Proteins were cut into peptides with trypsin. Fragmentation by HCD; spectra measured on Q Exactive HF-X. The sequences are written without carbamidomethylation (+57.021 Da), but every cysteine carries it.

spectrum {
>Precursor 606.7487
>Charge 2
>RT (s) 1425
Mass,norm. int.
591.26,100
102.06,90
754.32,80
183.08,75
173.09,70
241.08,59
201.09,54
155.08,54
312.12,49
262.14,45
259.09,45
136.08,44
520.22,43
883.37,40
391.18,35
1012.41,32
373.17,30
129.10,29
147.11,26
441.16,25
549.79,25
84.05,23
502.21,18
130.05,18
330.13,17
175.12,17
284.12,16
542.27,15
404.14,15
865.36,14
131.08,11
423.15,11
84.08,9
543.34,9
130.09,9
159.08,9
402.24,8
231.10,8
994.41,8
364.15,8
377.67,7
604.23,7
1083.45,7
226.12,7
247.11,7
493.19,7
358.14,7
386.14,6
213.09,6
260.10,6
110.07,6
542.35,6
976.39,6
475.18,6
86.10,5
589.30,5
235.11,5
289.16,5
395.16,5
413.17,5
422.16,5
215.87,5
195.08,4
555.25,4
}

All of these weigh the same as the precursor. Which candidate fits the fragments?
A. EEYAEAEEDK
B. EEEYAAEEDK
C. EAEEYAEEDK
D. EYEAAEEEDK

Choice C (EAEEYAEEDK).

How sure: 99%
Labelled peaks:
* 147.11 = y1
* 262.14 = y2
* 391.18 = y3
* 520.22 = y4
* 591.26 = y5
* 754.32 = y6
* 377.67 = y6²⁺
* 883.37 = y7
* 1012.41 = y8
* 1083.45 = y9
* 201.09 = b2
* 330.13 = b3
* 129.10 = y1-H2O
* 130.09 = y1-NH3
* 373.17 = y3-H2O
* 502.21 = y4-H2O
* 865.36 = y7-H2O
* 994.41 = y8-H2O
* 183.08 = b2-H2O
* 312.12 = b3-H2O
* 441.16 = b4-H2O
* 604.23 = b5-H2O
* 102.06 = a1
* 173.09 = a2
* 231.10 = internal-EE-CO
* 235.11 = internal-YA
* 241.08 = internal-EE-H2O
* 259.09 = internal-EE
* 364.15 = internal-EYA
* 404.14 = internal-EEY-H2O
* 422.16 = internal-EEY
* 493.19 = internal-AEEY
* 84.05 = Imm-E-H2O
* 84.08 = Imm-K-NH3
* 136.08 = Imm-Y